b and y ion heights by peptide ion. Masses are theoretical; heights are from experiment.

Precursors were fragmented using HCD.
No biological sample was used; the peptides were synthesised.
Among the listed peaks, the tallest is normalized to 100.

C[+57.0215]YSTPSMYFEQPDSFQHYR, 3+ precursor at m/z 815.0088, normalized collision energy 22
- mz 175.119 abundance 3 assignment y1
- mz 324.101 abundance 37 assignment b2
- mz 338.182 abundance 3 assignment y2
- mz 411.133 abundance 12 assignment b3
- mz 419.204 abundance 2 assignment y6++
- mz 475.241 abundance 2 assignment y3
- mz 512.181 abundance 7 assignment b4
- mz 525.244 abundance 12 assignment y8++
- mz 603.300 abundance 2 assignment y4
- mz 653.794 abundance 3 assignment y10++
- mz 727.328 abundance 4 assignment y11++
- mz 750.368 abundance 1 assignment y5
- mz 808.860 abundance 5 assignment y12++
- mz 827.306 abundance 2 assignment b7
- mz 837.400 abundance 4 assignment y6
- mz 874.380 abundance 4 assignment y13++
- mz 917.896 abundance 4 assignment y14++
- mz 952.427 abundance 3 assignment y7
- mz 966.423 abundance 100 assignment y15++
- mz 990.370 abundance 5 assignment b8
- mz 1016.947 abundance 23 assignment y16++
- mz 1049.480 abundance 33 assignment y8
- mz 1060.463 abundance 75 assignment y17++
- mz 1137.438 abundance 2 assignment b9
- mz 1141.994 abundance 5 assignment y18++
- mz 1177.538 abundance 5 assignment y9
- mz 1306.581 abundance 4 assignment y10
- mz 1453.650 abundance 4 assignment y11

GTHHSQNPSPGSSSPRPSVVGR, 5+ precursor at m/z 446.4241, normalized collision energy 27
- mz 159.076 abundance 3 assignment b2
- mz 166.108 abundance 4 assignment y3++
- mz 175.119 abundance 6 assignment y1
- mz 232.140 abundance 7 assignment y2
- mz 289.843 abundance 3 assignment y8+++
- mz 316.142 abundance 4 assignment b9+++
- mz 324.646 abundance 7 assignment b6++
- mz 331.209 abundance 10 assignment y3
- mz 381.668 abundance 85 assignment b7++
- mz 428.234 abundance 32 assignment y13+++
- mz 430.194 abundance 25 assignment b8++
- mz 433.194 abundance 6 assignment b4
- mz 434.262 abundance 93 assignment y8++
- mz 473.710 abundance 50 assignment b9++
- mz 477.778 abundance 44 assignment y9++
- mz 520.226 abundance 2 assignment b5
- mz 521.294 abundance 58 assignment y10++
- mz 550.747 abundance 12 assignment b11++
- mz 564.810 abundance 37 assignment y11++
- mz 593.320 abundance 49 assignment y12++
- mz 614.362 abundance 10 assignment y6
- mz 641.847 abundance 100 assignment y13++
- mz 648.285 abundance 6 assignment b6
- mz 762.328 abundance 23 assignment b7
- mz 946.413 abundance 9 assignment b9

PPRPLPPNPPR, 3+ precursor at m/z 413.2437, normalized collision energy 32
- mz 175.119 abundance 20 assignment y1
- mz 176.111 abundance 2 assignment b3++
- mz 185.116 abundance 3 assignment y3++
- mz 195.113 abundance 3 assignment b2
- mz 224.637 abundance 6 assignment b4++
- mz 272.172 abundance 11 assignment y2
- mz 281.179 abundance 30 assignment b5++
- mz 290.664 abundance 7 assignment y5++
- mz 329.705 abundance 43 assignment b6++
- mz 339.190 abundance 18 assignment y6++
- mz 351.214 abundance 11 assignment b3
- mz 369.224 abundance 51 assignment y3
- mz 378.232 abundance 5 assignment b7++
- mz 435.253 abundance 5 assignment b8++
- mz 448.267 abundance 3 assignment b4
- mz 483.267 abundance 23 assignment y4
- mz 522.309 abundance 2 assignment y9++
- mz 561.351 abundance 100 assignment b5
- mz 570.835 abundance 65 assignment y10++
- mz 580.320 abundance 83 assignment y5
- mz 658.404 abundance 4 assignment b6
- mz 677.373 abundance 8 assignment y6
- mz 869.499 abundance 4 assignment b8
- mz 887.510 abundance 11 assignment y8

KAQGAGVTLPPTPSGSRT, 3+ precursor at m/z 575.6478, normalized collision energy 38
- mz 120.066 abundance 7 assignment y1
- mz 200.139 abundance 3 assignment b2
- mz 276.167 abundance 1 assignment y2
- mz 302.656 abundance 36 assignment y6++
- mz 328.198 abundance 7 assignment b3
- mz 353.180 abundance 7 assignment y7++
- mz 357.201 abundance 6 assignment b8++
- mz 385.219 abundance 4 assignment b4
- mz 401.706 abundance 9 assignment y8++
- mz 420.220 abundance 8 assignment y4
- mz 450.233 abundance 100 assignment y9++
- mz 456.257 abundance 10 assignment b5
- mz 507.252 abundance 20 assignment y5
- mz 513.278 abundance 16 assignment b6
- mz 557.299 abundance 2 assignment y11++
- mz 604.305 abundance 99 assignment y6
- mz 612.346 abundance 17 assignment b7
- mz 705.353 abundance 18 assignment y7
- mz 713.394 abundance 31 assignment b8
- mz 802.405 abundance 82 assignment y8
- mz 826.478 abundance 26 assignment b9
- mz 899.458 abundance 44 assignment y9

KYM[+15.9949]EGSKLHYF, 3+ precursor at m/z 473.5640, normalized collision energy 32
- mz 166.086 abundance 100 assignment y1
- mz 292.166 abundance 14 assignment b2
- mz 329.150 abundance 57 assignment y2
- mz 426.224 abundance 10 assignment y7++
- mz 466.208 abundance 24 assignment y3
- mz 490.745 abundance 7 assignment y8++
- mz 545.771 abundance 100 assignment b9++
- mz 564.263 abundance 8 assignment y9++
- mz 568.244 abundance 4 assignment b4
- mz 579.293 abundance 16 assignment y4
- mz 627.303 abundance 13 assignment b10++
- mz 645.795 abundance 27 assignment y10++
- mz 707.388 abundance 22 assignment y5
- mz 712.297 abundance 7 assignment b6
- mz 840.392 abundance 4 assignment b7
- mz 851.441 abundance 15 assignment y7
- mz 980.484 abundance 13 assignment y8

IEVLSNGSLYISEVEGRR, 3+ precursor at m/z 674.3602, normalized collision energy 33
- mz 175.119 abundance 13 assignment y1
- mz 243.134 abundance 73 assignment b2
- mz 342.202 abundance 16 assignment b3
- mz 388.242 abundance 7 assignment y3
- mz 473.259 abundance 3 assignment y8++
- mz 517.284 abundance 2 assignment y4
- mz 554.791 abundance 4 assignment y9++
- mz 611.333 abundance 5 assignment y10++
- mz 616.353 abundance 4 assignment y5
- mz 654.849 abundance 6 assignment y11++
- mz 683.360 abundance 14 assignment y12++
- mz 740.381 abundance 23 assignment y13++
- mz 745.395 abundance 2 assignment y6
- mz 783.897 abundance 100 assignment y14++
- mz 832.427 abundance 8 assignment y7
- mz 840.439 abundance 84 assignment y15++
- mz 889.973 abundance 88 assignment y16++
- mz 945.511 abundance 8 assignment y8
- mz 954.495 abundance 30 assignment y17++
- mz 1108.575 abundance 3 assignment y9
- mz 1221.659 abundance 2 assignment y10

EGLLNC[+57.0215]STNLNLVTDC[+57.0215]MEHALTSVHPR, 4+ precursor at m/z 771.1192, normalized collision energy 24
- mz 175.119 abundance 2 assignment y1
- mz 187.071 abundance 3 assignment b2
- mz 272.172 abundance 4 assignment y2
- mz 300.155 abundance 13 assignment b3
- mz 409.231 abundance 4 assignment y3
- mz 413.239 abundance 8 assignment b4
- mz 527.282 abundance 5 assignment b5
- mz 551.921 abundance 7 assignment y14+++
- mz 584.943 abundance 8 assignment y15+++
- mz 595.331 abundance 4 assignment y5
- mz 622.638 abundance 5 assignment y16+++
- mz 660.652 abundance 3 assignment y17+++
- mz 687.313 abundance 3 assignment b6
- mz 696.379 abundance 6 assignment y6
- mz 698.347 abundance 6 assignment y18+++
- mz 719.340 abundance 9 assignment y12++
- mz 736.361 abundance 2 assignment y19+++
- mz 776.853 abundance 15 assignment y13++
- mz 799.055 abundance 4 assignment y21+++
- mz 827.377 abundance 100 assignment y14++
- mz 852.398 abundance 9 assignment y22+++
- mz 875.393 abundance 2 assignment b8
- mz 876.911 abundance 78 assignment y15++
- mz 880.500 abundance 2 assignment y8
- mz 890.412 abundance 10 assignment y23+++
- mz 928.107 abundance 5 assignment y24+++
- mz 933.453 abundance 23 assignment y16++
- mz 989.436 abundance 11 assignment b9
- mz 990.475 abundance 31 assignment y17++
- mz 1017.559 abundance 2 assignment y9
- mz 1047.017 abundance 3 assignment y18++
- mz 1102.520 abundance 4 assignment b10
- mz 1104.038 abundance 4 assignment y19++
- mz 1198.078 abundance 2 assignment y21++
- mz 1216.563 abundance 11 assignment b11
- mz 1329.647 abundance 4 assignment b12

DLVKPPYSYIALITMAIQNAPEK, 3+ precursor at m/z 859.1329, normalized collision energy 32
- mz 147.113 abundance 43 assignment y1
- mz 229.118 abundance 61 assignment b2
- mz 276.155 abundance 8 assignment y2
- mz 328.187 abundance 29 assignment b3
- mz 373.208 abundance 100 assignment y3
- mz 444.245 abundance 38 assignment y4
- mz 450.745 abundance 7 assignment b8++
- mz 501.258 abundance 4 assignment y9++
- mz 532.277 abundance 24 assignment b9++
- mz 553.334 abundance 5 assignment b5
- mz 558.288 abundance 25 assignment y5
- mz 588.819 abundance 30 assignment b10++
- mz 624.337 abundance 39 assignment b11++
- mz 680.879 abundance 7 assignment b12++
- mz 686.347 abundance 21 assignment y6
- mz 787.945 abundance 7 assignment b14++
- mz 799.431 abundance 35 assignment y7
- mz 813.451 abundance 6 assignment b7
- mz 870.468 abundance 37 assignment y8
- mz 900.483 abundance 26 assignment b8
- mz 1001.508 abundance 27 assignment y9
- mz 1063.546 abundance 66 assignment b9
- mz 1102.556 abundance 49 assignment y10
- mz 1176.630 abundance 17 assignment b10
- mz 1215.640 abundance 23 assignment y11
- mz 1247.667 abundance 41 assignment b11
- mz 1328.724 abundance 5 assignment y12
- mz 1360.751 abundance 22 assignment b12
- mz 1399.761 abundance 5 assignment y13
- mz 1473.835 abundance 5 assignment b13

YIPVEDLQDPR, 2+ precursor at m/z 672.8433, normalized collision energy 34
- mz 175.119 abundance 12 assignment y1
- mz 272.172 abundance 100 assignment y2
- mz 277.155 abundance 5 assignment b2
- mz 387.199 abundance 3 assignment y3
- mz 515.257 abundance 7 assignment y4
- mz 534.770 abundance 18 assignment y9++
- mz 628.341 abundance 21 assignment y5
- mz 743.368 abundance 15 assignment y6
- mz 872.411 abundance 55 assignment y7
- mz 971.479 abundance 20 assignment y8
- mz 1068.532 abundance 53 assignment y9

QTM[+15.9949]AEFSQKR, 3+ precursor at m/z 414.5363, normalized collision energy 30
- mz 175.119 abundance 48 assignment y1
- mz 230.114 abundance 2 assignment b2
- mz 259.656 abundance 27 assignment y4++
- mz 303.214 abundance 41 assignment y2
- mz 333.190 abundance 74 assignment y5++
- mz 397.711 abundance 21 assignment y6++
- mz 431.272 abundance 42 assignment y3
- mz 433.230 abundance 70 assignment y7++
- mz 448.186 abundance 2 assignment b4
- mz 506.748 abundance 29 assignment y8++
- mz 518.305 abundance 100 assignment y4
- mz 557.271 abundance 9 assignment y9++
- mz 665.373 abundance 77 assignment y5
- mz 794.416 abundance 23 assignment y6
- mz 865.453 abundance 18 assignment y7

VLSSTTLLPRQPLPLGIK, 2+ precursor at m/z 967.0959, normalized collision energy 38
- mz 147.113 abundance 49 assignment y1
- mz 213.160 abundance 48 assignment b2
- mz 260.197 abundance 15 assignment y2
- mz 300.192 abundance 11 assignment b3
- mz 317.218 abundance 39 assignment y3
- mz 430.302 abundance 4 assignment y4
- mz 527.355 abundance 59 assignment y5
- mz 737.492 abundance 13 assignment y7
- mz 1068.641 abundance 6 assignment b10
- mz 1118.704 abundance 100 assignment y10
- mz 1231.788 abundance 35 assignment y11
- mz 1344.873 abundance 20 assignment y12
- mz 1406.837 abundance 16 assignment b13
- mz 1445.920 abundance 8 assignment y13
- mz 1546.968 abundance 7 assignment y14
- mz 1721.032 abundance 5 assignment y16

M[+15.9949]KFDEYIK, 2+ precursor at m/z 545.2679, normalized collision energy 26
- mz 147.113 abundance 51 assignment y1
- mz 260.197 abundance 17 assignment y2
- mz 276.138 abundance 27 assignment b2
- mz 423.206 abundance 9 assignment b3
- mz 423.260 abundance 10 assignment y3
- mz 471.750 abundance 4 assignment y7++
- mz 538.233 abundance 12 assignment b4
- mz 552.303 abundance 15 assignment y4
- mz 814.398 abundance 100 assignment y6
- mz 830.339 abundance 26 assignment b6
- mz 942.493 abundance 13 assignment y7
- mz 943.423 abundance 30 assignment b7